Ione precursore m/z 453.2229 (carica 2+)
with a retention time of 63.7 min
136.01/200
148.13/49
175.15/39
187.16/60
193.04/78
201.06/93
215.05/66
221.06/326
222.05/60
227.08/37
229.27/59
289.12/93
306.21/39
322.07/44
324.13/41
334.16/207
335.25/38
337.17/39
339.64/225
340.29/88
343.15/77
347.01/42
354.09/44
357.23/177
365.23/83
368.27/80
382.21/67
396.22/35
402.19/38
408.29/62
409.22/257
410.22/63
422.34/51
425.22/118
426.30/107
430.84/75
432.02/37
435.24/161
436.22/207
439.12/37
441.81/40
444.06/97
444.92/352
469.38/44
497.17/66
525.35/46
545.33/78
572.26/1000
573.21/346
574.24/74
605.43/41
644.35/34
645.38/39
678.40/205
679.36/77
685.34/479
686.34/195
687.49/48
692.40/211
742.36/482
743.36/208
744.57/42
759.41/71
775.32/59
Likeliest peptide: YGIYFDK - almost certain
Calculated monoisotopic mass: 904.4331 Da; Backbone bonds with an ion: 6 of 6; Precursor neutral mass: 904.431 Da; Residues the ladder does not order: none
Fragment matches: 193.04: a(2), 221.06: b(2), 306.21: a(3), 334.16: b(3), 409.22: y(3), 410.22: y(3) isotope, 444.06: precursor-H2O^2+, 497.17: b(4), 572.26: y(4), 573.21: y(4) isotope, 644.35: b(5), 685.34: y(5), 686.34: y(5) isotope, 742.36: y(6), 743.36: y(6) isotope, 759.41: b(6)

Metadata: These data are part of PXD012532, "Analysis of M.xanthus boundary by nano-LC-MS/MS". Organism of origin: Myxococcus xanthus DK 1622. Recorded for this sample: strain: DK1622; material: colony cells from interaction zone; medium: CTT agar (1.5%); pairing: wild type with wild type (non-boundary); genotype: wild type. Enzyme: trypsin. Note that the data were acquired on LTQ Orbitrap Velos with CID fragmentation. Fragment m/z values are accurate only to about 0.5.